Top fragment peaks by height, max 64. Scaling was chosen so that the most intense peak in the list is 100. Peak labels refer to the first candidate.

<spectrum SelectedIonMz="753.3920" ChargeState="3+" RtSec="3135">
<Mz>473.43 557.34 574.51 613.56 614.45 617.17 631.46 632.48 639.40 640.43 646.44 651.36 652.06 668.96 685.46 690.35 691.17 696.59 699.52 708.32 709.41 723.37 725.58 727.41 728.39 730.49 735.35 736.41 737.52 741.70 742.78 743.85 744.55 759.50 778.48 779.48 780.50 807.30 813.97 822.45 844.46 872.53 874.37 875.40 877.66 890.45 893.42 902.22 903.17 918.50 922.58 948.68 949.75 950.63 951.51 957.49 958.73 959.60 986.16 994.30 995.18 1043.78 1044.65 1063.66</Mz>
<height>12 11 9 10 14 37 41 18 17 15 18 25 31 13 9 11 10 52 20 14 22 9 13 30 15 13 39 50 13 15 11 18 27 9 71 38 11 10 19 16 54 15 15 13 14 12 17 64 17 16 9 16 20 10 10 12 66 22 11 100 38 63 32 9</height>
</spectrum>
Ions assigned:
mz,ion
646.44,y(6)
651.36,y(11)²⁺
668.96,b(12)²⁺
759.50,y(7)
844.46,b(8) or y(14)²⁺
902.22,y(15)²⁺
922.58,y(8)
957.49,b(9)
958.73,y(16)²⁺
994.30,y(17)²⁺
1043.78,y(18)²⁺
Candidate: TAVALDC(cam)ILHQNYLNGLTNK (confident, 99%)
Modifications: carbamidomethylation on C7 | Precursor mass error: +0.7 ppm | Intensity explained: 29% | Bond coverage: 8 of 19 | Protein match: ATP synthase subunit alpha (atpA, Q96550) | Observed mass: 2257.154 Da | Residues the ladder does not order: T1-A2, D6-L9, H10-N12, N15-K20

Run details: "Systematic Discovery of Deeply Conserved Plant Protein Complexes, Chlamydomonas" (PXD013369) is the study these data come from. The specimen is from Chlamydomonas reinhardtii. The sample: run type: fraction series; material: whole cells; fraction: 50. Cleaved with trypsin. Acquired with CID fragmentation. Fragments were measured at unit resolution, so match them within 0.5 m/z.